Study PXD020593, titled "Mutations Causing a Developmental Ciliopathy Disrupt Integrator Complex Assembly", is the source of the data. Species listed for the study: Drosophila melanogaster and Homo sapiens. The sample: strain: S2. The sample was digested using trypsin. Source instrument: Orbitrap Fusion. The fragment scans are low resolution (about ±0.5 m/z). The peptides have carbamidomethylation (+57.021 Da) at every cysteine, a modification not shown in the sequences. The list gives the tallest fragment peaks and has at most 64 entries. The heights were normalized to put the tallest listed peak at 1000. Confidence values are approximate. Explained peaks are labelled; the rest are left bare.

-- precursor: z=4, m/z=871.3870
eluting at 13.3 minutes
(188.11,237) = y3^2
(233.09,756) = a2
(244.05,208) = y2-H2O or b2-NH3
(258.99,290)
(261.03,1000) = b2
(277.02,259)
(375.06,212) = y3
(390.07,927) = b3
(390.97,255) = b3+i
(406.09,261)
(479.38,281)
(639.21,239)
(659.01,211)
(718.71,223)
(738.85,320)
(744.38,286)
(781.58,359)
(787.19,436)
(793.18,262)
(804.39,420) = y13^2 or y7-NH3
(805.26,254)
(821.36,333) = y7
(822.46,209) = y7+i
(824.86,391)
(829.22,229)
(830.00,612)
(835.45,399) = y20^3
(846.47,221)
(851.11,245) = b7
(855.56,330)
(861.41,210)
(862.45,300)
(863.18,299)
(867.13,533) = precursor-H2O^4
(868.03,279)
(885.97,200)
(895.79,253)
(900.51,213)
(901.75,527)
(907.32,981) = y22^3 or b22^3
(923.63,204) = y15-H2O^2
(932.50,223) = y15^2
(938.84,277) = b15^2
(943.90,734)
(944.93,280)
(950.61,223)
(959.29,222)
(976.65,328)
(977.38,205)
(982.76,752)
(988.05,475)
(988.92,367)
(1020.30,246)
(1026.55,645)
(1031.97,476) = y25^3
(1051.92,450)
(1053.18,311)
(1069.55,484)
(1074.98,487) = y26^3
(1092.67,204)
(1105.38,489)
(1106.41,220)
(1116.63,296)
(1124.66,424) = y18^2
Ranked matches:
  MEEMDQSQQQQQQQQHQQQQHGEIM(ox)LSR 98%
Mods: oxidation on M25
Calculated monoisotopic mass: 3481.5157 Da
Error: +0.9 ppm
Explained intensity: 37%
Bonds covered: 9 of 27
Organism: Drosophila melanogaster
Neutral mass: 3481.519 Da
Order taken from the database: M1-E2, M4-S7, H16-H21, G22-M25, L26-R28